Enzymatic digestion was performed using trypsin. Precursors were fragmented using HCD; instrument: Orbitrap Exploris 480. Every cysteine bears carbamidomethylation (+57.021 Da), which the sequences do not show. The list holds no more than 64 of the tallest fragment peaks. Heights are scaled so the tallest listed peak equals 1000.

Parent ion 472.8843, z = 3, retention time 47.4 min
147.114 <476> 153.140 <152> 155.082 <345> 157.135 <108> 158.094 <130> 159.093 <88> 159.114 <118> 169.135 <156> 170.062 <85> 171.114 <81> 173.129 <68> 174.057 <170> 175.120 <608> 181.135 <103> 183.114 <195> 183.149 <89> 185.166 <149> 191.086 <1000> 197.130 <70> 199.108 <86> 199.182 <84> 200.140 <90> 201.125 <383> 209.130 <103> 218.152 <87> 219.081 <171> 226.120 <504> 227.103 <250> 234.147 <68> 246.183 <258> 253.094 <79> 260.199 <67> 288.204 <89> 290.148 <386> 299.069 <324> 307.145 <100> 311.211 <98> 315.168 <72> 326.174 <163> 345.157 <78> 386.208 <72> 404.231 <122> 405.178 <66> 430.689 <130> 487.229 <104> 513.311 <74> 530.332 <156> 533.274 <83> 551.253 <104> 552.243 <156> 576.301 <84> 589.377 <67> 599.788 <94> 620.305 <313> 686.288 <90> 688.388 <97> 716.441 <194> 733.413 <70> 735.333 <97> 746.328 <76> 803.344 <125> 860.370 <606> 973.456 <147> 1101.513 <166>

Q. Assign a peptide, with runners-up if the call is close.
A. M(+15.99)APGALGGGHFDDR
Assignment confidence: 0.99

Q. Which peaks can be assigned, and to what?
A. 155.082 -> b2-CH4SO, 158.094 -> y1-NH3, 175.120 -> y1, 191.086 -> a2, 219.081 -> b2, 226.120 -> int. APG, 290.148 -> y2, 345.157 -> y5^2, 405.178 -> y3, 430.689 -> y8^2, 487.229 -> y9^2, 552.243 -> y4, 599.788 -> y12^2, 746.328 -> y6, 803.344 -> y7, 860.370 -> y8, 973.456 -> y9, 1101.513 -> y11

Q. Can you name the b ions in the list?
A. b2.

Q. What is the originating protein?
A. Sterol carrier protein 2 (SCPx, Q2QAJ8), residues 112 to 125.